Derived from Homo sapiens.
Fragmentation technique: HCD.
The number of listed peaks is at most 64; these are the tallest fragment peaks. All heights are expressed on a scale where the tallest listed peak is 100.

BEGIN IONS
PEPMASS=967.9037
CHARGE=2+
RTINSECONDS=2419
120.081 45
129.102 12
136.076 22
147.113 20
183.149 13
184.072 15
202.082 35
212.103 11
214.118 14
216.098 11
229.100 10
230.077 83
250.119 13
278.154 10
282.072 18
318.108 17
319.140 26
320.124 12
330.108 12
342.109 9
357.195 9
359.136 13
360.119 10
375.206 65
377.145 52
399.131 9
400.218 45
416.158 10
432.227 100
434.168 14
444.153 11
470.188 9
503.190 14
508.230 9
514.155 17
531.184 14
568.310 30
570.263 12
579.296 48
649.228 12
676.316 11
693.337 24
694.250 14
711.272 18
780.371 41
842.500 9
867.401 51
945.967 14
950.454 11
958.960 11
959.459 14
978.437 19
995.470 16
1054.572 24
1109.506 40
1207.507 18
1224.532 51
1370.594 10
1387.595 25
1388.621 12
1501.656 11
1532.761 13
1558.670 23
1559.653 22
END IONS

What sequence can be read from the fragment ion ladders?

The precursor at m/z 967.9037, charge 2+, has a neutral mass of 1933.793 Da.

y series, reading in from the C-terminus, initial value water plus a proton (19.018):
y1 147.113: +128.095 = K
y2 278.154: +131.041 = M
y3 375.206: +97.052 = P
y4 432.227: +57.021 = G
y5 579.296: +147.069 = F
y6 693.337: +114.041 = N
y7 780.371: +87.034 = S
y8 867.401: +87.030 = S
y9 995.470: +128.069 = Q
y10 1109.506: +114.036 = N
y11 1224.532: +115.026 = maybe D
y12 1387.595: +163.063 = Y
y14 1558.670: +171.075 = a mass that would fit G + N
Difference between MH+ and the last y ion: 376.13 = a gap, left open

Take a proton (1.007) as the start and read the b series from the N-terminus:
b2 230.077: +229.070 = a mass that would fit D + N
b3 377.145: +147.068 = F
b4 434.168: +57.023 = G
b6 711.272: +277.104 = a mass that would fit N + Y

Between the cleavages of b 434.168 and y 1387.595, by the precursor mass: 114.04 = N

Reading, N- to C-terminus: [229.070 Da]FGNY[115.026 Da]NQSSNFGPMK (unresolved stretches are given as masses).

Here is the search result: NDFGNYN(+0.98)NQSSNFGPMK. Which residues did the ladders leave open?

ND weighs 229.070, for the gap of 229.070.
N(+0.98) weighs 115.027, for the gap of 115.026.
Total: 1933.790 Da calculated, 1933.793 Da from the precursor.

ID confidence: 95%
Annotation: 120.081 is immonium F; 129.102 is y1-H2O; 136.076 is immonium Y; 147.113 is y1; 202.082 is a2; 216.098 is internal QS; 229.100 is internal PM; 230.077 is b2; 278.154 is y2; 319.140 is internal FGN; 320.124 is internal DFG; 357.195 is y3-H2O; 359.136 is b3-H2O; 360.119 is b3-NH3; 375.206 is y3; 377.145 is b3; 416.158 is b4-H2O; 432.227 is y4; 434.168 is b4; 531.184 is b5-NH3; 579.296 is y5; 676.316 is y6-NH3; 693.337 is y6; 694.250 is b6-NH3; 711.272 is b6; 780.371 is y7; 867.401 is y8; 978.437 is y9-NH3; 995.470 is y9; 1109.506 is y10; 1207.507 is y11-NH3; 1224.532 is y11; 1387.595 is y12; 1558.670 is y14